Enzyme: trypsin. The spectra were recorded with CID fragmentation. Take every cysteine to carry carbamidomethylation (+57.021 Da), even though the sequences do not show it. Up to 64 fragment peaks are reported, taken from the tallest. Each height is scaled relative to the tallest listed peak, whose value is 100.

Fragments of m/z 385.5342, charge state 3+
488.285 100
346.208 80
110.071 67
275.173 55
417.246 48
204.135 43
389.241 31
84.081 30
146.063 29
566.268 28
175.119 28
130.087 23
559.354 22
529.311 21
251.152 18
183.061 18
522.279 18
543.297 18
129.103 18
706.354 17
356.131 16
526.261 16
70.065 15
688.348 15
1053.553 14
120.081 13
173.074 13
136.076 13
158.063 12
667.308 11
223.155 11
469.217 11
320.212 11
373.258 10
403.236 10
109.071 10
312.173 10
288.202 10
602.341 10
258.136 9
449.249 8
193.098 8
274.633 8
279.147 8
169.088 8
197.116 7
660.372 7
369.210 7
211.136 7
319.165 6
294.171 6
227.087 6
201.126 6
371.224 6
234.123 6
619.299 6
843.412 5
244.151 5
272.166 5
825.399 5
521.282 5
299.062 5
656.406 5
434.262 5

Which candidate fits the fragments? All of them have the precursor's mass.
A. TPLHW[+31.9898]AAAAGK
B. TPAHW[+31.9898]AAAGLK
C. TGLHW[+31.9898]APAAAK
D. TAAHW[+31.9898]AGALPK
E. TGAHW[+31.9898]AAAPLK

A fits best. Ion matches (b and y): 10 for A, 1 for B, 1 for C, 1 for D and 1 for E.

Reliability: 0.90
Assignments:
mz,ion
70.065,imm(P)
84.081,imm(K-17)
110.071,imm(H)
129.103,y1-18
130.087,y1-17
204.135,y2
223.155,int LH-28
251.152,int LH
275.173,y3
346.208,y4
417.246,y5
449.249,b4
469.217,int LHW[+31.9898]
488.285,y6
667.308,b5
706.354,y7
843.412,y8
1053.553,y10